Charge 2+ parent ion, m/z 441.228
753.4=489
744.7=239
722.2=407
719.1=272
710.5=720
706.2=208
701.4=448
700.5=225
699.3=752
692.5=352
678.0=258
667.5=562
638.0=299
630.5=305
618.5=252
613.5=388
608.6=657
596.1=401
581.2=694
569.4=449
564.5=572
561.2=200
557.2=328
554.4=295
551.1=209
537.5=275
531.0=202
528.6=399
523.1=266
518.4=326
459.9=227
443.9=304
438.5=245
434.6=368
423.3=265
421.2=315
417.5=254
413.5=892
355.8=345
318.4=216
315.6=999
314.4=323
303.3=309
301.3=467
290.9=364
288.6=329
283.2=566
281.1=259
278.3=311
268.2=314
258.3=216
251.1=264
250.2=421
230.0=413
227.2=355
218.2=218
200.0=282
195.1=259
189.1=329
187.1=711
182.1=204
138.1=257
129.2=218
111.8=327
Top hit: GAATFTSAR (0.90)
Modifications: none
Molecular formula: C37H60N12O13
Monoisotopic mass: 880.4403 Da
Share of listed intensity explained: 10%
Cleavages seen: 3 of 8
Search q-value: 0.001
From protein: Alpha-2-macroglobulin (A2M, Q7SIH1)
Protein positions: 1302-1310
Measured neutral mass: 880.441 Da
Specificity: one end was not made by the enzyme
Assignments:
| m/z | ion |
|---|---|
| 581.2 | y(5)+ |
| 753.4 | y(7)+ |
| 129.2 | b(2)+ |
| 200.0 | b(3)+ |
| 301.3 | b(4)+ |
| 182.1 | b(3)-H2O+ |

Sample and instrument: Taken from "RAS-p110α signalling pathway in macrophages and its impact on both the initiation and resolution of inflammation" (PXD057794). organism=Mus musculus. Experimental condition: material: culture supernatant (secretome). Protease: trypsin. Data were collected on Q Exactive. Fragments were measured at unit resolution, so match them within 0.5 m/z.